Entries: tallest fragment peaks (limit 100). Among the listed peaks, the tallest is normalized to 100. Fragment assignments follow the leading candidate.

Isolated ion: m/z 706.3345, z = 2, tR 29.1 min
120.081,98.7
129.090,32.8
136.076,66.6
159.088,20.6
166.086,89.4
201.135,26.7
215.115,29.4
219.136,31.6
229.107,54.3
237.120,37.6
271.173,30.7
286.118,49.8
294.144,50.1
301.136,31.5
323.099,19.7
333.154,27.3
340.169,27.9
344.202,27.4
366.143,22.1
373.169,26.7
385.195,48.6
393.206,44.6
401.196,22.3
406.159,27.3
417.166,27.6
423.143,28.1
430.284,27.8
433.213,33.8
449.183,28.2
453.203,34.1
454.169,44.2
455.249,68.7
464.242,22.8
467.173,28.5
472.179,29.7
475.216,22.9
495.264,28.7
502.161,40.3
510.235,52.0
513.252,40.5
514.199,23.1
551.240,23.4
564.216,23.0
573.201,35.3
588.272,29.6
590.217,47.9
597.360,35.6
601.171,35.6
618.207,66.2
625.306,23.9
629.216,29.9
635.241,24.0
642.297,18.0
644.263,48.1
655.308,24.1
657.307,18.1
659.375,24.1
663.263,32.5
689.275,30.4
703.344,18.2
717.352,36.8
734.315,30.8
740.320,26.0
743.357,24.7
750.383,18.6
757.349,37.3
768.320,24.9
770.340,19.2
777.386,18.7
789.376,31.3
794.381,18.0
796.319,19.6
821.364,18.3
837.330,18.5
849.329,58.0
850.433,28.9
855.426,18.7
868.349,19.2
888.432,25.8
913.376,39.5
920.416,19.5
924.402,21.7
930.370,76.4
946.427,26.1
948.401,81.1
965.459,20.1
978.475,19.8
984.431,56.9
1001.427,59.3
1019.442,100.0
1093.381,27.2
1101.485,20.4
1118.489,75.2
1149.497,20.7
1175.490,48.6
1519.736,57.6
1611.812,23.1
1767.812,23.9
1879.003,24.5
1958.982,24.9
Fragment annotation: 166.09 y1 +F | 237.12 y2 +A | 294.14 y3 +G | 393.21 y4 +V | 464.24 y5 +A | 472.18 b5 | 635.24 b6 +Y | 734.32 b7 +V | 849.33 b8 +D | 948.40 b9 +V | 1019.44 b10 +A | 1118.49 b11 +V | 454.17 b5-H2O | 618.21 b6-NH3 | 1001.43 b10-H2O | 1101.49 b11-NH3 | 120.08 imm(F) | 136.08 imm(Y)
Rank 1: ADNNGYVDVAVGAF (confidence 99%)
Modifications: none
Formula: C62H90N16O22
Monoisotopic mass: 1410.6416 Da
Matched intensity: 29%
Backbone bonds with an ion: 9 of 13
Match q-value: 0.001
Source protein: Integrin alpha-4 (ITGA4, P13612)
Protein positions: 440-453
Precursor neutral mass: 1410.654 Da

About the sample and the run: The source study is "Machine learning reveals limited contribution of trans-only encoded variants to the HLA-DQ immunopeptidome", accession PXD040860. The origin of the sample is Homo sapiens. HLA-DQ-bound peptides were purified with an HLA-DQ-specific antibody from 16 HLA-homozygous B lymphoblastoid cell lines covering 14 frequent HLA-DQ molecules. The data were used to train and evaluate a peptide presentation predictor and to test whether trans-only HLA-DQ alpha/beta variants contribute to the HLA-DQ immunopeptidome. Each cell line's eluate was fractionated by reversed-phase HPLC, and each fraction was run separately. The sample: run type: fraction series; strain: IHW09061; material: HLA-homozygous B lymphoblastoid cells; medium: RPMI with 15% fetal bovine serum and sodium pyruvate; extract: HLA-DQ-bound peptides (SPVL3 antibody affinity eluate); fraction: RP-HPLC fraction 23. The samples were not digested with a protease. Measured on TripleTOF 5600.